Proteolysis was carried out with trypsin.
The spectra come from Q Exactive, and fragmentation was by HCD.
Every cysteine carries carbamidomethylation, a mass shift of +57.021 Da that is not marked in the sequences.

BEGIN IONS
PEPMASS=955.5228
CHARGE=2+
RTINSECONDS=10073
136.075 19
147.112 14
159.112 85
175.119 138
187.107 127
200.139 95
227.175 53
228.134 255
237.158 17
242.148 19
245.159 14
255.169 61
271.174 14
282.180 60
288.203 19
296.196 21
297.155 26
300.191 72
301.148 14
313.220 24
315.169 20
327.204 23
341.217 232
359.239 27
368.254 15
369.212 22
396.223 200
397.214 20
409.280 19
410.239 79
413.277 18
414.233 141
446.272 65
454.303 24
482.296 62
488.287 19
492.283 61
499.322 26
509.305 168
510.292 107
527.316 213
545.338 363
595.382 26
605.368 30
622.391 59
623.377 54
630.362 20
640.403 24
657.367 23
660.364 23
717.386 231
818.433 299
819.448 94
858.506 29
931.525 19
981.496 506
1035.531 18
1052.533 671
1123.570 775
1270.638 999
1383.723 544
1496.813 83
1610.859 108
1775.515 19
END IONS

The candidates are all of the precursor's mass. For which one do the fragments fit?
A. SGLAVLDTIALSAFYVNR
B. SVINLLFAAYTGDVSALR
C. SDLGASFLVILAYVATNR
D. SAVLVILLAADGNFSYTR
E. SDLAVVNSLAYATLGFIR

SVINLLFAAYTGDVSALR (B). Match counts for b and y ions: 1 for A, 21 for B, 1 for C, 1 for D and 4 for E.

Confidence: 99%
Explained peaks:
- 175.119: y1 +R
- 288.203: y2 +L
- 359.239: y3 +A
- 446.272: y4 +S
- 545.338: y5 +V
- 660.364: y6 +D
- 717.386: y7 +G
- 818.433: y8 +T
- 981.496: y9 +Y
- 1052.533: y10 +A
- 1123.570: y11 +A
- 1270.638: y12 +F
- 1383.723: y13 +L
- 1496.813: y14 +L
- 1610.859: y15 +N
- 187.107: b2 +SV
- 300.191: b3 +I
- 414.233: b4 +N
- 527.316: b5 +L
- 640.403: b6 +L
- 858.506: b8 +FA
- 271.174: y2-NH3
- 282.180: b3-H2O
- 396.223: b4-H2O
- 509.305: b5-H2O
- 510.292: b5-NH3
- 622.391: b6-H2O
- 623.377: b6-NH3
- 159.112: a2
- 499.322: a5
- 200.139: int IN-CO
- 227.175: int LL
- 228.134: int IN
- 327.204: int VIN
- 341.217: int INL
- 454.303: int INLL
- 488.287: int NLLF
- 136.075: Imm-Y